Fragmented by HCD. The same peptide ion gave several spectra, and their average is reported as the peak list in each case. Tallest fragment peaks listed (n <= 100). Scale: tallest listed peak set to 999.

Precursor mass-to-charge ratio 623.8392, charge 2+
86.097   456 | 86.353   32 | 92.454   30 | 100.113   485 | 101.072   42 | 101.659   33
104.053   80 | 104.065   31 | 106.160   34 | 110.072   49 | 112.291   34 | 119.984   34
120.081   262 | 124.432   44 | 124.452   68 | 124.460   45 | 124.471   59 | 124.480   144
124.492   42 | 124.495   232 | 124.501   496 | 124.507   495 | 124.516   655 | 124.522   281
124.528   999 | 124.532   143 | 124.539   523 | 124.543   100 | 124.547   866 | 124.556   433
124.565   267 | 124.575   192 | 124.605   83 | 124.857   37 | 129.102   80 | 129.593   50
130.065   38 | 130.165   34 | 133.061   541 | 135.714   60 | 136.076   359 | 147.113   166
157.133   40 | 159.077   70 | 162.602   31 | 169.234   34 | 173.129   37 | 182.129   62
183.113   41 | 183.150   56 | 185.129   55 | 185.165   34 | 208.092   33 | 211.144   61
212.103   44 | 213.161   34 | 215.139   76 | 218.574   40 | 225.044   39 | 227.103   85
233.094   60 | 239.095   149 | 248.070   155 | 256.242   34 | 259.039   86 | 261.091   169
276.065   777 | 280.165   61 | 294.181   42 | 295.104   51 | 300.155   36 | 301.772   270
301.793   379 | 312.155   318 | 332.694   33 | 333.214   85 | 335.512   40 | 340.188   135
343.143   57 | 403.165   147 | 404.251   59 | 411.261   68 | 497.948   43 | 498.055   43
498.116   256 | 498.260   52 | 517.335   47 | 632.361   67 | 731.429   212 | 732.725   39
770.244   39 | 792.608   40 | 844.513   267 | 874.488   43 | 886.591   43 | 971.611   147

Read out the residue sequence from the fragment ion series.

The precursor sits at m/z 623.8392 with charge 2+, so the neutral mass is 1245.664 Da.

y ladder (C-terminus first), start = water + proton (19.018):
y1 147.113: +128.095 = K
y3 333.214: +186.101 = maybe S + V; order not shown
y4 404.251: +71.037 = A
y5 517.335: +113.084 = L/I
y6 632.361: +115.026 = D
y7 731.429: +99.068 = V
y8 844.513: +113.084 = L/I
y9 971.611: +127.098 = L/I(+14.02)
The last y ion falls 275.06 short of MH+, which corresponds to a gap, not read here

For the b series, read from the N-terminus and start from a proton (1.007):
b(n) 276.065: +275.058 = a gap, not read here
b(n) 403.165: +127.100 = L/I(+14.02)

The steps fix {275.058}L(me)LVDLA{186.101}K, where a mass stands for residues that they leave open. Any L could be I.

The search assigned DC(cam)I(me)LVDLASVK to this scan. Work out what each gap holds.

275.058 = DC(cam) (calculated 275.058)
186.101 = SV (calculated 186.100)
The whole peptide comes to 1245.664 Da, against 1245.664 measured.

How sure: secure
Fragment assignments: 86.097 -> imm(L/I), 129.102 -> y1-H2O, 147.113 -> y1, 248.070 -> a2, 276.065 -> b2, 333.214 -> y3, 403.165 -> b3, 404.251 -> y4, 517.335 -> y5, 632.361 -> y6, 731.429 -> y7, 844.513 -> y8, 971.611 -> y9